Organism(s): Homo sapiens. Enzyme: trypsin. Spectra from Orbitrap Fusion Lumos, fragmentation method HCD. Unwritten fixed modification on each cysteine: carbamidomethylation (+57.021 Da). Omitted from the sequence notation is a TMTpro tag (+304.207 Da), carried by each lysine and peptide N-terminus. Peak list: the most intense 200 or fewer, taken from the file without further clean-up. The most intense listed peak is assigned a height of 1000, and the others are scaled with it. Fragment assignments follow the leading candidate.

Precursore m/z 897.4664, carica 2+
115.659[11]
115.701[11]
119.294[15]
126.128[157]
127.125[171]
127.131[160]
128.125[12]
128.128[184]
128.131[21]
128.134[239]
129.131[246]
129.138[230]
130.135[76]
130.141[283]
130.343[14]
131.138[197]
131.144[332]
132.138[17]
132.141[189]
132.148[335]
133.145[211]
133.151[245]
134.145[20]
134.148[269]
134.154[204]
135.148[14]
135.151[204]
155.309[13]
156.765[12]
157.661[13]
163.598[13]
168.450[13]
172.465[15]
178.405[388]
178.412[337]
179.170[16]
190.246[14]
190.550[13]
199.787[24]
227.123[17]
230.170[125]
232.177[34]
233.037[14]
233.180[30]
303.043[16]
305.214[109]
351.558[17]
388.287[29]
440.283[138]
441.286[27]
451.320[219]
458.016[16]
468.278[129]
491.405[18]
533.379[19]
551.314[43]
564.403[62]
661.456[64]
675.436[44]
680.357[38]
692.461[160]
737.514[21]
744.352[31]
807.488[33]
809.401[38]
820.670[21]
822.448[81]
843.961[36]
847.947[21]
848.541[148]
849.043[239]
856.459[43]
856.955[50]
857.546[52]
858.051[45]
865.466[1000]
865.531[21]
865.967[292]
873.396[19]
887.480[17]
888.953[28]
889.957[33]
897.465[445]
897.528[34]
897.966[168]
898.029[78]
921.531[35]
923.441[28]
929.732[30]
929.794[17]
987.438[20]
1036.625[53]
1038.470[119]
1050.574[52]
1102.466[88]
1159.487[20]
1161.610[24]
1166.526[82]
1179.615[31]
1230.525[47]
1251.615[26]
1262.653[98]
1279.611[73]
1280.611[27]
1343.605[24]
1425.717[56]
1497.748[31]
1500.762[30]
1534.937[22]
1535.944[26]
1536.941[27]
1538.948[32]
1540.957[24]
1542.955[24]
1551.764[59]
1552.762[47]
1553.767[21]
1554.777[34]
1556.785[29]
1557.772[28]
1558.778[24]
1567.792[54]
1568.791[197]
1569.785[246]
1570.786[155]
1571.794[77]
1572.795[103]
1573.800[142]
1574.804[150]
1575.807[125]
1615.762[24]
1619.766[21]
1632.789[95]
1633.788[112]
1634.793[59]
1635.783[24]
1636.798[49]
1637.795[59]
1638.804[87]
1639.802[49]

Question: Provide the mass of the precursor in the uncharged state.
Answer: Computed: 1792.918 Da. Method: (m/z − 1.00728) × 2.

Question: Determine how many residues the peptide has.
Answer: A total of 9 residues.

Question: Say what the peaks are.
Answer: y1 +K (451.320), y2 +L (564.403), y3 +Q (692.461), y4 +D (807.488), y5 +N (921.531), y6 +E (1050.574), y7 +E (1179.615), b1 +Y (468.278), b3 +M[Oxidation]E (744.352), b4 +E (873.396), b5 +N (987.438), b6 +D (1102.466), b7 +Q (1230.525), b8 +L (1343.605), y3-NH3 (675.436), y7-H2O (1161.610), y8-CH4SO (1262.653), b2-CH4SO (551.314), b3-CH4SO (680.357), b4-CH4SO (809.401), b5-CH4SO (923.441), b6-CH4SO (1038.470), b7-CH4SO (1166.526), b8-CH4SO (1279.611), a1 (440.283), p-CH4SO 2+ (865.466), p-NH3 2+ (888.953), p 2+ (897.465), tag ion (305.214), reporter (126.128), reporter (127.125), reporter (127.131), reporter (128.125), reporter (128.128), reporter (128.131), reporter (128.134), reporter (129.131), reporter (129.138), reporter (130.135), reporter (130.141), reporter (131.138), reporter (131.144), reporter (132.138), reporter (132.141), reporter (132.148), reporter (133.145), reporter (133.151), reporter (134.145), reporter (134.148), reporter (134.154), reporter (135.148), reporter (135.151), a1 isotope (441.286), p-CH4SO 2+ isotope (865.967), p 2+ isotope (897.966), b8-CH4SO isotope (1280.611)

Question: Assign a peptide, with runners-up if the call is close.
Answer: YM[Oxidation]EENDQLK, probability 99%

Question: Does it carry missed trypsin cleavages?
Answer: No site was missed.

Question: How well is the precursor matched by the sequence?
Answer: theoretical_mz=897.4654; error=+1.1 ppm.

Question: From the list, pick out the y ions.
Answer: y1, y2, y3, y4, y5, y6 and y7.